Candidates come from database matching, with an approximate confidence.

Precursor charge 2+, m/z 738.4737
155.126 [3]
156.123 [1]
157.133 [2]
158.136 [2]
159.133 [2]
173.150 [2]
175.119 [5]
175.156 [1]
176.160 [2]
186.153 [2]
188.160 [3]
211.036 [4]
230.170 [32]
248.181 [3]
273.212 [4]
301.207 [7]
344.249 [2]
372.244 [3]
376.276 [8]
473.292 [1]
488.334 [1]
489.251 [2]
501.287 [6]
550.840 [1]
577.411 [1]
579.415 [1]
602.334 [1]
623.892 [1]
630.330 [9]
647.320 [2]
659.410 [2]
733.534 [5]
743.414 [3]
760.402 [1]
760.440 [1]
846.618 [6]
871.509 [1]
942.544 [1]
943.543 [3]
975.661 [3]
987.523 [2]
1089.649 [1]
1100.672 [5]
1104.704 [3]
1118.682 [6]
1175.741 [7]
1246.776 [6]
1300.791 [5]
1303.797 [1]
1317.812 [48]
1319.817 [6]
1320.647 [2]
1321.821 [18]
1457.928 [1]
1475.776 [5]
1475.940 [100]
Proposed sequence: [+229.1629]-AAEELK[+229.1629]K[+229.1629], probability 98%
PTMs: a TMT 6/10/11-plex tag on the N-terminus, a TMT 6/10/11-plex tag on K6 and a TMT 6/10/11-plex tag on K7
Calculated mass: 1474.9328 Da
Precursor mass error: +0.1 ppm
Bonds covered: 6 of 6
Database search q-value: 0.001
Measured neutral mass: 1474.933 Da
Labelled peaks: 230.17 intact tag, 273.21 a1, 301.21 b1, 344.25 a2, 372.24 b2, 376.28 y1, 473.29 a3, 488.33 y4^2+, 501.29 b3, 550.84 b6^2+, 602.33 a4, 630.33 b4, 733.53 y2, 743.41 b5, 846.62 y3, 975.66 y4, 1100.67 b6, 1104.70 y5, 1175.74 y6, 1475.94 p

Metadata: Enzyme used for proteolysis: trypsin. Measurements were performed with Q Exactive as the instrument. Processing: isotope clusters collapsed and converted to charge 1; other peaks left as measured.